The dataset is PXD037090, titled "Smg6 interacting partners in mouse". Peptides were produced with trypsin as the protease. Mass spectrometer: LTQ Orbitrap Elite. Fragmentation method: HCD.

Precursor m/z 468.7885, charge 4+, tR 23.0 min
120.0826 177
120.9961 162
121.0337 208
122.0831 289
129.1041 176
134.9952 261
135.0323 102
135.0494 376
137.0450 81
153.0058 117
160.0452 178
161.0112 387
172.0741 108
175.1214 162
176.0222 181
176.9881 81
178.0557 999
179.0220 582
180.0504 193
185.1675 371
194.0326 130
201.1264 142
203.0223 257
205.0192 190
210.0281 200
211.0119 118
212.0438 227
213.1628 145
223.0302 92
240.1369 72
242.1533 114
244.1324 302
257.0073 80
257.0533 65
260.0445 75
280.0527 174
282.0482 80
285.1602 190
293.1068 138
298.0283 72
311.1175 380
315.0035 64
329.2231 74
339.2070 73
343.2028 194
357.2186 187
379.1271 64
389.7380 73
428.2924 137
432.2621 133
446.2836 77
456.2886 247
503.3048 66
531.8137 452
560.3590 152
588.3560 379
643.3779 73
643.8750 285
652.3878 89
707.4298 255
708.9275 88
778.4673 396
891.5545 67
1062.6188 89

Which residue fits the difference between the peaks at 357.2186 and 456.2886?
Difference 99.0700, in line with valine (V) (residue mass 99.0684).

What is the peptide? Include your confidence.
VISGVLQLGNIAFKKER
Confidence: 0.90

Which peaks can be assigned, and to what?
| m/z | ion |
|---|---|
| 175.1214 | y1 |
| 432.2621 | y3 |
| 560.3590 | y4 |
| 707.4298 | y5 |
| 778.4673 | y6 |
| 389.7380 | y6++ |
| 891.5545 | y7 |
| 446.2836 | y7++ |
| 503.3048 | y8++ |
| 1062.6188 | y9 |
| 531.8137 | y9++ |
| 588.3560 | y10++ |
| 652.3878 | y11++ |
| 708.9275 | y12++ |
| 213.1628 | b2 |
| 357.2186 | b4 |
| 456.2886 | b5 |
| 643.3779 | y11-H2O++ |
| 643.8750 | y11-NH3++ |
| 339.2070 | b4-H2O |
| 185.1675 | a2 |
| 329.2231 | a4 |
| 428.2924 | a5 |
| 244.1324 | int. SGV |
| 285.1602 | int. LGN |
| 120.0826 | imm(F) |

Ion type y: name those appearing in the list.
y1, y3, y4, y5, y6, y7, y8, y9, y10, y11 and y12.

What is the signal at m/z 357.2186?
Ion b4 is the peak at m/z 357.2186: the first 4 residues (VISG), charge 1+.

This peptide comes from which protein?
Myosin-9 (Myh9, Q8VDD5), residues 342 to 358.